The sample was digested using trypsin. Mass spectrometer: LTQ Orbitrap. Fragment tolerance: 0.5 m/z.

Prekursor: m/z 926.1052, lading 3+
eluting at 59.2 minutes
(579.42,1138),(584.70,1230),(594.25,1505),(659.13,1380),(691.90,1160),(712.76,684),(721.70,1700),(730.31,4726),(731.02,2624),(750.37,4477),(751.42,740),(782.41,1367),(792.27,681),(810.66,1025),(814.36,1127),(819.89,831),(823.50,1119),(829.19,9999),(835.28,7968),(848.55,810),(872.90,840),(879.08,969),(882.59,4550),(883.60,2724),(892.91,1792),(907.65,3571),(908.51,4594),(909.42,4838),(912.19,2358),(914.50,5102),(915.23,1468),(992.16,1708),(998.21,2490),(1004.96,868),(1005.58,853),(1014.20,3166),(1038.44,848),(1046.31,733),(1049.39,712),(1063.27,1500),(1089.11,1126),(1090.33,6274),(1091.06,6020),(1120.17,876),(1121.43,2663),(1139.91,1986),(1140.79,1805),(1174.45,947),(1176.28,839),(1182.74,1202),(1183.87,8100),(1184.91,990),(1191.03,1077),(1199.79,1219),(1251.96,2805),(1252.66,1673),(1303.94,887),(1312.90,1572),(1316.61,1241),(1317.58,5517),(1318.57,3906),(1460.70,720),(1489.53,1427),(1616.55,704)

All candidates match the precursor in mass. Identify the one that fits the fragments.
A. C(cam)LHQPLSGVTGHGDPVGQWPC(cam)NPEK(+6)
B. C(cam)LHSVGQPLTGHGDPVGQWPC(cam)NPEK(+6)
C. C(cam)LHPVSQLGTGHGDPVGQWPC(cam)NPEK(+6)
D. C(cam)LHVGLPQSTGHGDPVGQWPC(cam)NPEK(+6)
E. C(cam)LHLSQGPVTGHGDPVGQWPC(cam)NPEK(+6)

Answer: B

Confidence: very strong, 99%
What each peak is: 1183.87 y22++ | 835.28 y23+++ | 1090.33 y20++ | 1317.58 y11+ | 730.31 b14++ | 750.37 y6+ | 1318.57 y11+ M+1 | 1014.20 b19++ | 1251.96 y23++ | 1121.43 y9+ | 998.21 y18++ | 1139.91 y21++ | 892.91 y16++ | 1312.90 b24++ | 1489.53 y13+ | 782.41 b7+ | 1199.79 b22++ | 814.36 y14++ | 1004.96 b19-H2O++ | 872.90 y24+++ | 751.42 y6+ M+1 | 1046.31 y8-H2O+